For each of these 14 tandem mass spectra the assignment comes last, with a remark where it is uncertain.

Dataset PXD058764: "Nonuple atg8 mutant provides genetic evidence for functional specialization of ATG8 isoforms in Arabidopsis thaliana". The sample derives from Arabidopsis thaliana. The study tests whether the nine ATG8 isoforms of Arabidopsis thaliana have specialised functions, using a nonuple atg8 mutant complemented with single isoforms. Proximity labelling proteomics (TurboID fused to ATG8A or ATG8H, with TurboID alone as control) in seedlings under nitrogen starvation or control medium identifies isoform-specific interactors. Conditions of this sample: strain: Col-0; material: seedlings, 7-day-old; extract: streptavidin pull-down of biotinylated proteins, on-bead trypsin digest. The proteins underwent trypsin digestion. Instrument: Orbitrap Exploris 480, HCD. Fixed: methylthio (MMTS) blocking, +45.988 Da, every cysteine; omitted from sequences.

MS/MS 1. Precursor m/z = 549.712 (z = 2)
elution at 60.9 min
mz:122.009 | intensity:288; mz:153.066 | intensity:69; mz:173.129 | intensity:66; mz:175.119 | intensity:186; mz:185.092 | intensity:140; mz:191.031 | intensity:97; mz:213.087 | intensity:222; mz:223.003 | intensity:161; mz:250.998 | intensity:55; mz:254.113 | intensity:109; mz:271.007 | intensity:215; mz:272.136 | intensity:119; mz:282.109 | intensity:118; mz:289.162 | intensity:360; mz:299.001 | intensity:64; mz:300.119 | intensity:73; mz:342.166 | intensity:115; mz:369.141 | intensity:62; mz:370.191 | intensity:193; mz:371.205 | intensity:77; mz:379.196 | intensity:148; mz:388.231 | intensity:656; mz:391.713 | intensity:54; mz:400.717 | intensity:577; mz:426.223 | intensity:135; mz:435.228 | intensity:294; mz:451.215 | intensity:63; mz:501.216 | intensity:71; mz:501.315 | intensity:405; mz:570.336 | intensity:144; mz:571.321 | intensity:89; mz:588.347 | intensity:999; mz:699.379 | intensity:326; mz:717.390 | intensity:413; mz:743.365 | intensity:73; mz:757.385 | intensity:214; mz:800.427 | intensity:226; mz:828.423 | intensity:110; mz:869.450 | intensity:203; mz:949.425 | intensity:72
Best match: CCT(-h2o)ESLVNR (confidence 85%)
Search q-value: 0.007
Measured neutral mass: 1097.409 Da
Residues the ladder does not order: none
Assigned peaks:
mz,ion
175.119,y1
289.162,y2
388.231,y3
501.315,y4
588.347,y5
717.390,y6
800.427,y7
400.717,y7 2+
949.425,y8
299.001,b2
272.136,y2-NH3
371.205,y3-NH3
570.336,y5-H2O
571.321,y5-NH3
699.379,y6-H2O
391.713,y7-H2O 2+
122.009,a1
271.007,a2
185.092,int T(-h2o)E-CO
213.087,int T(-h2o)E
282.109,int T(-h2o)ES-H2O
300.119,int T(-h2o)ES

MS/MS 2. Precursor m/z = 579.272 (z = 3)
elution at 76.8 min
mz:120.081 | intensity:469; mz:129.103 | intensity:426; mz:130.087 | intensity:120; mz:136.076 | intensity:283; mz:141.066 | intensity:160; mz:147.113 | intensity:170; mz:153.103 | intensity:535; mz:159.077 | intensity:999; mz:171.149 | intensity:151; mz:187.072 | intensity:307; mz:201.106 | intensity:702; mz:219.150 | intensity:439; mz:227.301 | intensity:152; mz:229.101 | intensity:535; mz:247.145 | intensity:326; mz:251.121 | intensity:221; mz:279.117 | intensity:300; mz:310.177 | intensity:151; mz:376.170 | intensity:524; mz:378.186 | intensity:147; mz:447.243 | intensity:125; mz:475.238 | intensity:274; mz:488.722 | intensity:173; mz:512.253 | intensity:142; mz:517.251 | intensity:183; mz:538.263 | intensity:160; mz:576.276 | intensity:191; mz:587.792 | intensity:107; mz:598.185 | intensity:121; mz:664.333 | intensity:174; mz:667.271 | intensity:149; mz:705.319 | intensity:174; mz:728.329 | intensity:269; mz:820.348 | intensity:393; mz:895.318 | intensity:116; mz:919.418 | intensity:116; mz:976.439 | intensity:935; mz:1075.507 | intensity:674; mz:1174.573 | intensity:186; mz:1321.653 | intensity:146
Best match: DAPMFVVGVN(deam)EHEYK (confidence 99%)
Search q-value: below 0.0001
Measured neutral mass: 1734.794 Da
Residues the ladder does not order: D1-A2, P3-M4, H12-E13
Assigned peaks:
mz,ion
147.113,y1
310.177,y2
576.276,y4
705.319,y5
820.348,y6
919.418,y7
976.439,y8
488.722,y8 2+
1075.507,y9
1174.573,y10
587.792,y10 2+
1321.653,y11
517.251,y13 3+
187.072,b2
129.103,y1-H2O
130.087,y1-NH3
159.077,a2
201.106,int PM-CO
219.150,int FV-CO
229.101,int PM
247.145,int FV
251.121,int MF-CO
279.117,int MF
376.170,int PMF
378.186,int MFV
475.238,int PMFV
120.081,imm F
136.076,imm Y

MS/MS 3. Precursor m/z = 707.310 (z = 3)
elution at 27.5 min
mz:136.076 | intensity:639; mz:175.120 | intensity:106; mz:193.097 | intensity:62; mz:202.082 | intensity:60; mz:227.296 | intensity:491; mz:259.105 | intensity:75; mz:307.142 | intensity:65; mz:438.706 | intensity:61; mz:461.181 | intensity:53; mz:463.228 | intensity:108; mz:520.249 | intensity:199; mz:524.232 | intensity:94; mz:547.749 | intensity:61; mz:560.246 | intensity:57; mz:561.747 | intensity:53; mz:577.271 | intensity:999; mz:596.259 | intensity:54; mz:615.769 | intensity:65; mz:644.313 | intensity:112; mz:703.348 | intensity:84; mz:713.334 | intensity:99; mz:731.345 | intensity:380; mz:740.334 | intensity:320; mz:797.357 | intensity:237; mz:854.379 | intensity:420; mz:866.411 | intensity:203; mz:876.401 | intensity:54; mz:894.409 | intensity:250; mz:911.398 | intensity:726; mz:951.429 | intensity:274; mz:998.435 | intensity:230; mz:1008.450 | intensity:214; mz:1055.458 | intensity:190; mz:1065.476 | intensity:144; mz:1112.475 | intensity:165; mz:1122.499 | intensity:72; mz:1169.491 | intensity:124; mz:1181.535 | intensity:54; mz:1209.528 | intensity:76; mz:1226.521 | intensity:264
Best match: GSR(me2)GGSGGSYGGGGSGGGYGGGSGSR (confidence 80%)
Measured neutral mass: 2118.908 Da
Assigned peaks:
mz,ion
175.120,y1
463.228,y5
520.249,y6
577.271,y7
740.334,y8
797.357,y9
854.379,y10
911.398,y11
998.435,y12
1055.458,y13
1112.475,y14
1169.491,y15
1226.521,y16
644.313,b8
731.345,b9
894.409,b10
951.429,b11
1008.450,b12
1065.476,b13
1122.499,b14
561.747,b14 2+
1209.528,b15
560.246,y7-NH3
713.334,b9-H2O
876.401,b10-H2O
438.706,b10-H2O 2+
524.232,b13-H2O 2+
596.259,b15-H2O 2+
703.348,a9
866.411,a10
1181.535,a15
202.082,int GGS
259.105,int GGSG
136.076,imm Y

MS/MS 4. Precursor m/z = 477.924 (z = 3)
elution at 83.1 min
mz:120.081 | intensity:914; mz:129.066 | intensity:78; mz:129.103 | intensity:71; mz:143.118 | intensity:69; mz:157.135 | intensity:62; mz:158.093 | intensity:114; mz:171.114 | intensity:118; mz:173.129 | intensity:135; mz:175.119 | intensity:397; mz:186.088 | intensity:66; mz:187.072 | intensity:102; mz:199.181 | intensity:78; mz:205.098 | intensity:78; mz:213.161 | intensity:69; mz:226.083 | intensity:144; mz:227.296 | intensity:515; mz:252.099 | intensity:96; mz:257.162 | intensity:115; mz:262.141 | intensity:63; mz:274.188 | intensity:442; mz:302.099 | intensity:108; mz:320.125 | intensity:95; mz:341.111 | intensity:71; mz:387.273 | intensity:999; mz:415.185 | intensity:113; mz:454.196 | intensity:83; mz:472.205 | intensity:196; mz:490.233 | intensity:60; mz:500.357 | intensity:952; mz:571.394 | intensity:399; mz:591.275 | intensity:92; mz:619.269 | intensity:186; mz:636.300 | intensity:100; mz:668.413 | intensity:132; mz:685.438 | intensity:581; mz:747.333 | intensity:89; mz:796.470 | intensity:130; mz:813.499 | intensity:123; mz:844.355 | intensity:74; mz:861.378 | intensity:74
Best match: LGEDGFQNALIVR (confidence 75%)
Measured neutral mass: 1430.750 Da
Assigned peaks:
mz,ion
175.119,y1
274.188,y2
387.273,y3
500.357,y4
571.394,y5
685.438,y6
813.499,y7
171.114,b2
415.185,b4
472.205,b5
619.269,b6
747.333,b7
861.378,b8
158.093,y1-NH3
257.162,y2-NH3
668.413,y6-NH3
796.470,y7-NH3
454.196,b5-H2O
844.355,b8-NH3
143.118,a2
591.275,a6
186.088,int NA
187.072,int GE
205.098,int GF
213.161,int IV
302.099,int GED
320.125,int DGF
120.081,imm F

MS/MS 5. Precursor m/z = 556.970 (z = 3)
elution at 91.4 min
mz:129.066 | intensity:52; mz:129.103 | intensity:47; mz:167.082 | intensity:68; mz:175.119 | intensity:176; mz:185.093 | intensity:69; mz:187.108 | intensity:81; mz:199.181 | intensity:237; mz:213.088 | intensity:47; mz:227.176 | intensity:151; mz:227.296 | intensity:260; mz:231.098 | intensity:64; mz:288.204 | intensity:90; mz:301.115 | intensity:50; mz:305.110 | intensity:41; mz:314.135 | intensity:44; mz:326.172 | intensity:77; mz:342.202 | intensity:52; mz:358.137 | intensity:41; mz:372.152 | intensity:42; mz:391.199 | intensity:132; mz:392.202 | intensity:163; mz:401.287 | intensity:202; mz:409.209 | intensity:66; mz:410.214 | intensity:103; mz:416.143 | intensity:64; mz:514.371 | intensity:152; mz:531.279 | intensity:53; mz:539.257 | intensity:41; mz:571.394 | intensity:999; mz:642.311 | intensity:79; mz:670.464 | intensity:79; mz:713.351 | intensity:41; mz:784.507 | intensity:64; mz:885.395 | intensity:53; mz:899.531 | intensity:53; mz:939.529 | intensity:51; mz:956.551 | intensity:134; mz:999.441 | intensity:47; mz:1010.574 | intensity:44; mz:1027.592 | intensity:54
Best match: ILDN(deam)GQAGDNVGLLLR (confidence 90%); or ILDNGQ(deam)AGDNVGLLLR (confidence 5%)
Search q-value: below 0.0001
Measured neutral mass: 1667.888 Da
Residues the ladder does not order: N4-Q6
Assigned peaks for the first candidate:
mz,ion
175.119,y1
288.204,y2
401.287,y3
514.371,y4
571.394,y5
670.464,y6
784.507,y7
899.531,y8
956.551,y9
1027.592,y10
227.176,b2
342.202,b3
642.311,b6
713.351,b7
885.395,b9
999.441,b10
939.529,y9-NH3
1010.574,y10-NH3
199.181,a2
129.066,int AG
301.115,int N(deam)GQ
358.137,int AGDN
372.152,int N(deam)GQA
416.143,int DN(deam)GQ

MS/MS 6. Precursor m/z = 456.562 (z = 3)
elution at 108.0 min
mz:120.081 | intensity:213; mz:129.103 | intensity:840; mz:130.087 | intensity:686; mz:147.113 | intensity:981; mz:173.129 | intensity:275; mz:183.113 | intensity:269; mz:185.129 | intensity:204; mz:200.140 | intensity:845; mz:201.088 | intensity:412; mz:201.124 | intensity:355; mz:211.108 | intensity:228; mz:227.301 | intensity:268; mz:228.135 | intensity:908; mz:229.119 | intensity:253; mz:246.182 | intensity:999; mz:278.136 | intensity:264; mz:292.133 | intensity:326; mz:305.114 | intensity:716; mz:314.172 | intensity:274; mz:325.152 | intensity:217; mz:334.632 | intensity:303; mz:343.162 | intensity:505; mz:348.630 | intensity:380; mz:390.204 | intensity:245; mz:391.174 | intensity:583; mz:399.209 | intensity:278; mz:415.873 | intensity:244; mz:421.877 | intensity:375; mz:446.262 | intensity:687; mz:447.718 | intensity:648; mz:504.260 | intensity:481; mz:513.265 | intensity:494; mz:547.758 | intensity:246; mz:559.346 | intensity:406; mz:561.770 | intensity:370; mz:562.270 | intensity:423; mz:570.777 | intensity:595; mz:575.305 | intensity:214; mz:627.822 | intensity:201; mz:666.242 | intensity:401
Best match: NLDLDSIIAEVK and a calcium ion in place of two protons (+37.947 Da), position not fixed by the fragments (confidence 90%)
Measured neutral mass: 1366.664 Da
Assigned peaks:
mz,ion
147.113,y1
246.182,y2
446.262,y4
559.346,y5
513.265,y9 2+
570.777,y10 2+
228.135,b2
343.162,b3
129.103,y1-H2O
130.087,y1-NH3
447.718,y8-H2O 2+
504.260,y9-H2O 2+
561.770,y10-H2O 2+
562.270,y10-NH3 2+
211.108,b2-NH3
325.152,b3-H2O
200.140,a2
173.129,int SI-CO
183.113,int SI-H2O
185.129,int IA
201.088,int AE
201.124,int SI
229.119,int LD
314.172,int IAE

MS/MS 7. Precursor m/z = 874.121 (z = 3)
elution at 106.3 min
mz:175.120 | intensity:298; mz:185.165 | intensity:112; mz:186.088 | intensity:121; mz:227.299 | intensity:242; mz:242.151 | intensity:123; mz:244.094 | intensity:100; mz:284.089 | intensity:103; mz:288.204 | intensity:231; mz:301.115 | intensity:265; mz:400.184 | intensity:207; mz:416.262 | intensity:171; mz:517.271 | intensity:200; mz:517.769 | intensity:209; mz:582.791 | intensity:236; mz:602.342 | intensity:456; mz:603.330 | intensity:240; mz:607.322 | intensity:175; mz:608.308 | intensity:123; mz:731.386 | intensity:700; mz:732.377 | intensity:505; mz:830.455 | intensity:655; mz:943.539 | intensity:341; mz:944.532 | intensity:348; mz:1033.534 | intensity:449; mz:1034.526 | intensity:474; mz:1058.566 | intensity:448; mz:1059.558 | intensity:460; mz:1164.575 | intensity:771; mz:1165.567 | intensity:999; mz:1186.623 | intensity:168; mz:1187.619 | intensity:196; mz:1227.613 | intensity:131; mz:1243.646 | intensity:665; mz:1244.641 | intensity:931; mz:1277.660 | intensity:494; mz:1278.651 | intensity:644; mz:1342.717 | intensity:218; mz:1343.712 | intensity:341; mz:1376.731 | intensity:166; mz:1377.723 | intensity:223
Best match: LQVEHPVTEMIVGQDLVEWQIR isolated at M+1 (confidence 80%); or LQVEHPVTEMIVGQ(deam)DLVEWQIR (confidence 10%)
Measured neutral mass: 2619.341 Da (M+1 peak)
Assigned peaks for the first candidate:
mz,ion
175.120,y1
288.204,y2
416.262,y3
602.342,y4
731.386,y5
830.455,y6
943.539,y7
1058.566,y8
1186.623,y9
1243.646,y10
1342.717,y11
242.151,b2
607.322,b5
1033.534,b9
517.271,b9 2+
1164.575,b10
582.791,b10 2+
1277.660,b11
1376.731,b12
1244.641,y21-H2O 2+
186.088,int GQ
244.094,int QD
301.115,int GQD
400.184,int VGQD
517.769,b9 2+ iso1
1187.619,y9 iso1
1343.712,y11 iso1
1377.723,b12 iso1

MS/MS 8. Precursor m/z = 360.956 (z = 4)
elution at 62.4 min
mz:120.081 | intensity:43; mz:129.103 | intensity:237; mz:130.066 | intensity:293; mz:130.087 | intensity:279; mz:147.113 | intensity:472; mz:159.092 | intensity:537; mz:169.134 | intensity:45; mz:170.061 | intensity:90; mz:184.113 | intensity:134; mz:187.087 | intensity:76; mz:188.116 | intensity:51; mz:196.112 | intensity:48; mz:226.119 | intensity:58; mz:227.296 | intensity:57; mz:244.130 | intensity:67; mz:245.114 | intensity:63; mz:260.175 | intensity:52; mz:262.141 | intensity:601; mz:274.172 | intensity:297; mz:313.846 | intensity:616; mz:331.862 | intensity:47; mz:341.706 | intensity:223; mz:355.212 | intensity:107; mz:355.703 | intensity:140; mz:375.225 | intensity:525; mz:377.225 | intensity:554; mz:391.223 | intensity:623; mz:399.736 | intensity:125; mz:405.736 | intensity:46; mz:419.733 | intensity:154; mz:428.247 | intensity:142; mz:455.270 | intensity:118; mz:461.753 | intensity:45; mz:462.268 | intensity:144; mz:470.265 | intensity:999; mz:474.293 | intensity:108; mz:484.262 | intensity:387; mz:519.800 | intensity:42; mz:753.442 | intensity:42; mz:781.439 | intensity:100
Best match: RSFK(me2)YAWVLDK (confidence 55%); or R(me2)SFKYAWVLDK (confidence 30%)
Measured neutral mass: 1439.795 Da
Assigned peaks for the first candidate:
mz,ion
147.113,y1
262.141,y2
375.225,y3
188.116,y3 2+
474.293,y4
274.172,b4 2+
355.703,b5 2+
781.439,b6
391.223,b6 2+
484.262,b7 2+
129.103,y1-H2O
130.087,y1-NH3
244.130,y2-H2O
245.114,y2-NH3
753.442,a6
120.081,imm F
159.092,imm W

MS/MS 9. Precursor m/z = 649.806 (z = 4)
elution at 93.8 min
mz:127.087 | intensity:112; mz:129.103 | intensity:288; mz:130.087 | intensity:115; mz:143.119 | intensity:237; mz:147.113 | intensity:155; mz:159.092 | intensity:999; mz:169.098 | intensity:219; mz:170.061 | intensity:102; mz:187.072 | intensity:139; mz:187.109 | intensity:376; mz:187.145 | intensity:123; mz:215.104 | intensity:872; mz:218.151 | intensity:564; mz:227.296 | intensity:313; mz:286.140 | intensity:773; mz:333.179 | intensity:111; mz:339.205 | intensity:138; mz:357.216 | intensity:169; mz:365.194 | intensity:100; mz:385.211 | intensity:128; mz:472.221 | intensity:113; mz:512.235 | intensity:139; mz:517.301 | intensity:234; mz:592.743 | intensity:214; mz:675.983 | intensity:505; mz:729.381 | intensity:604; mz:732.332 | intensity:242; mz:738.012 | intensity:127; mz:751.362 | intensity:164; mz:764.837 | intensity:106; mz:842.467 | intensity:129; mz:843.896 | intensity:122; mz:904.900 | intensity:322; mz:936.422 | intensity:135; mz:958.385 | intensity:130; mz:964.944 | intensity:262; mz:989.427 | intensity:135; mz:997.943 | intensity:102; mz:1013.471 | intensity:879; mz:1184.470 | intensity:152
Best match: VDAVWPGWGHASENPELPDALDAK + a sodium ion in place of a proton (+21.982 Da) (site open) (confidence 90%)
Measured neutral mass: 2595.195 Da
Assigned peaks:
mz,ion
147.113,y1
218.151,y2
333.179,y3
517.301,y5
729.381,y7
365.194,y7 2+
842.467,y8
964.944,y18 2+
1013.471,y19 2+
675.983,y19 3+
738.012,y20 3+
215.104,b2
286.140,b3
385.211,b4
129.103,y1-H2O
130.087,y1-NH3
187.109,a2
357.216,a4
187.072,int DA
472.221,int DAVW
512.235,int PDALD
159.092,imm W

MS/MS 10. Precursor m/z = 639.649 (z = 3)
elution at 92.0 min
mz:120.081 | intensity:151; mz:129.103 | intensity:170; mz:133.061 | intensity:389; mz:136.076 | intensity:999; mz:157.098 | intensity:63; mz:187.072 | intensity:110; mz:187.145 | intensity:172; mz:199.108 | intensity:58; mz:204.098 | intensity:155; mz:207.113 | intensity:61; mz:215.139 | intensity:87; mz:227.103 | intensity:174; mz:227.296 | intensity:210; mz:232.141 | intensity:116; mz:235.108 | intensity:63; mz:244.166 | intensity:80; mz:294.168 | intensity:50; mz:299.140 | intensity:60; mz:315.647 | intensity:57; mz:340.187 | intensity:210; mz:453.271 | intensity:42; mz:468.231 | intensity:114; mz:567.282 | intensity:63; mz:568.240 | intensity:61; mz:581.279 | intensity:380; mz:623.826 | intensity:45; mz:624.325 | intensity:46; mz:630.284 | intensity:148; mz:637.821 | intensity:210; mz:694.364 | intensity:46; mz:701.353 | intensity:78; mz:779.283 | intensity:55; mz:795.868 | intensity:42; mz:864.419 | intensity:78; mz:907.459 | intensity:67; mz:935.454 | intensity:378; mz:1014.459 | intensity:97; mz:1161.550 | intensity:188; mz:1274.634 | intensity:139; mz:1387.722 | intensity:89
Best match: RHPYFYAPELLYYAN (confidence 99%)
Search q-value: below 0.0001
Measured neutral mass: 1915.925 Da
Termini: one end was not made by the enzyme
Residues the ladder does not order: R1-H2, P3-F5, P8-E9
Assigned peaks:
mz,ion
133.061,y1
204.098,y2
294.168,b2
701.353,b5
864.419,b6
935.454,b7
468.231,b7 2+
1161.550,b9
581.279,b9 2+
1274.634,b10
637.821,b10 2+
1387.722,b11
694.364,b11 2+
187.072,y2-NH3
907.459,a7
199.108,int PE-CO
207.113,int YA-CO
227.103,int PE
235.108,int YA
340.187,int PEL
453.271,int PELL
120.081,imm F
136.076,imm Y

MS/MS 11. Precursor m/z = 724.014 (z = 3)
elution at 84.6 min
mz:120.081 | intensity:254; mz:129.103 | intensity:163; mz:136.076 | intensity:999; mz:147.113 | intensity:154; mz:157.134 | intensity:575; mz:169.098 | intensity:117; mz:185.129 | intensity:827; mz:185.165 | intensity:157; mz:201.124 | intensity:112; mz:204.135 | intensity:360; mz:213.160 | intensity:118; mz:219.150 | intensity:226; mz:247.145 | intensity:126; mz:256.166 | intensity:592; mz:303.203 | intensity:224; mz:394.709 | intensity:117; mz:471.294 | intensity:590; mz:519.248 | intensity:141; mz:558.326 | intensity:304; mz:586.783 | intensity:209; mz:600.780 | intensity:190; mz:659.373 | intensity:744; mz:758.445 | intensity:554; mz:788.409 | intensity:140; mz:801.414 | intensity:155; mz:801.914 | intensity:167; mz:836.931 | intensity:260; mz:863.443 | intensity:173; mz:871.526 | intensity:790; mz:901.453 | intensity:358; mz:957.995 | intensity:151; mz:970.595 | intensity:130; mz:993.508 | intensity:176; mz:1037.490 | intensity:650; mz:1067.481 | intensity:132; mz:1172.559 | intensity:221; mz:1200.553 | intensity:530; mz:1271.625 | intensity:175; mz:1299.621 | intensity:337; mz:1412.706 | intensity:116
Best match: VFEVSLADLQ(deam)GDEDNAYRK (confidence 35%)
Measured neutral mass: 2169.020 Da
Assigned peaks:
mz,ion
147.113,y1
1067.481,y9
247.145,b2
129.103,y1-H2O
219.150,a2
120.081,imm F
136.076,imm Y

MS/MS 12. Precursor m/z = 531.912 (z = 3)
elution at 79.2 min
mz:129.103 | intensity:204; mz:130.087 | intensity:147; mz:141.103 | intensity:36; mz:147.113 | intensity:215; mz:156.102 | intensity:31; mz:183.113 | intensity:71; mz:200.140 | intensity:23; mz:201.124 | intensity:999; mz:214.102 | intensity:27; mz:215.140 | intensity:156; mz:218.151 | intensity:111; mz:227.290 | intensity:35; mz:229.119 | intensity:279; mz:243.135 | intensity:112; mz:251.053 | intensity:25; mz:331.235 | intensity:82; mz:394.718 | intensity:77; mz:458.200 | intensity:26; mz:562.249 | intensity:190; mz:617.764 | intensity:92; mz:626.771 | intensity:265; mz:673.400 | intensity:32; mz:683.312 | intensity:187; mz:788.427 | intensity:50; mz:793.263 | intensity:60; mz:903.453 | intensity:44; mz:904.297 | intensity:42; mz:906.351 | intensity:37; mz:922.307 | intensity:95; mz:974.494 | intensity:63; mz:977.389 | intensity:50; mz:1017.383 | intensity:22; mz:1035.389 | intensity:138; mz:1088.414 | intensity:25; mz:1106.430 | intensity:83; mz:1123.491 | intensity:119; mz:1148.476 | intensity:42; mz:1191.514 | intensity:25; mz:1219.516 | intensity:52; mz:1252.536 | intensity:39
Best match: DLLECADDRADLAK (confidence 99%)
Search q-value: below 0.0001
Measured neutral mass: 1592.714 Da
Termini: one end was not made by the enzyme
Residues the ladder does not order: D1-L2, R9-A10
Assigned peaks:
mz,ion
147.113,y1
218.151,y2
331.235,y3
673.400,y6
788.427,y7
394.718,y7 2+
903.453,y8
974.494,y9
1123.491,y10
562.249,y10 2+
1252.536,y11
626.771,y11 2+
683.312,y12 2+
229.119,b2
1148.476,b10
129.103,y1-H2O
130.087,y1-NH3
200.140,y2-H2O
617.764,y11-H2O 2+
201.124,a2
215.140,int LE-CO
243.135,int LE
458.200,int ADDR

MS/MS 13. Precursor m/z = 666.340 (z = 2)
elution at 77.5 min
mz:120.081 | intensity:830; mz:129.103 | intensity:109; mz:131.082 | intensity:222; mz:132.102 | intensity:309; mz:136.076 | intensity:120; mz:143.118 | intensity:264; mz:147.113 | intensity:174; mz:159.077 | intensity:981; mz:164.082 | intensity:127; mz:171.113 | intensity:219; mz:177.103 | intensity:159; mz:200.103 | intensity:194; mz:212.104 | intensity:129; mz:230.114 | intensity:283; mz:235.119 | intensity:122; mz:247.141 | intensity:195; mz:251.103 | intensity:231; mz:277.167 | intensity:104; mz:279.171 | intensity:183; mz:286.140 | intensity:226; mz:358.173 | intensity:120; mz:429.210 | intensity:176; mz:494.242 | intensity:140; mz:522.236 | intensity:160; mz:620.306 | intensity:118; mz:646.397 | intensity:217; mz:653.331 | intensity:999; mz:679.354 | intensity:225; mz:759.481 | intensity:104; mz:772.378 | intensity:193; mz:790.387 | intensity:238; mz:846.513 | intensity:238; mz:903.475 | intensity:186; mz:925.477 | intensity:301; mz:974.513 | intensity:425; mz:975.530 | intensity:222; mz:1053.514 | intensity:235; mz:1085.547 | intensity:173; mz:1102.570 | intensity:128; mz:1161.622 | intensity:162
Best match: TGAQAIHPGYGFL (confidence 99%)
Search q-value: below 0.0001
Measured neutral mass: 1330.665 Da
Termini: one end was not made by the enzyme
Residues the ladder does not order: T1-G2, P8-G11
Assigned peaks:
mz,ion
132.102,y1
279.171,y2
653.331,y6
790.387,y7
903.475,y8
974.513,y9
1102.570,y10
159.077,b2
230.114,b3
358.173,b4
429.210,b5
679.354,b7
1053.514,b11
1085.547,y10-NH3
212.104,b3-H2O
131.082,a2
200.103,int AQ
235.119,int HP
522.236,int PGYGF
120.081,imm F
136.076,imm Y

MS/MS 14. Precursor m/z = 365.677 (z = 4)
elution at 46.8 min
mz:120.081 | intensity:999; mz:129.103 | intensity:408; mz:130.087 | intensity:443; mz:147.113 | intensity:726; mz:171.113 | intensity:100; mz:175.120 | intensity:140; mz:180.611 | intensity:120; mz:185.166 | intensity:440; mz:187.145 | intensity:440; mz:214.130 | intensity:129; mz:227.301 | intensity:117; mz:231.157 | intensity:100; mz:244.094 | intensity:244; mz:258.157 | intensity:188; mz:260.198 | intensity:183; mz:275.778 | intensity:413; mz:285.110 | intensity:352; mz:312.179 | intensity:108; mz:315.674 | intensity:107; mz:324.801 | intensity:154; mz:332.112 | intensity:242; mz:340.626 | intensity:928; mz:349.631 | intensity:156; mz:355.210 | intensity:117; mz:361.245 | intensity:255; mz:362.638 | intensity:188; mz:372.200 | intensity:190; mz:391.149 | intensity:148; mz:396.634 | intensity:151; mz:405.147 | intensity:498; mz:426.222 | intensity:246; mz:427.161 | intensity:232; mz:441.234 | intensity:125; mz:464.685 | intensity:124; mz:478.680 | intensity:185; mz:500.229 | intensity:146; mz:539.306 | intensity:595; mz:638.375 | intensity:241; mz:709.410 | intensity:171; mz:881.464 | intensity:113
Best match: RTNAENEFVTIK plus a calcium ion in place of two protons (+37.947 Da), site not determined (confidence 90%)
Measured neutral mass: 1458.679 Da
Assigned peaks:
mz,ion
147.113,y1
260.198,y2
361.245,y3
258.157,b2
372.200,b3
427.161,b7 2+
129.103,y1-H2O
130.087,y1-NH3
500.229,y8-H2O 2+
120.081,imm F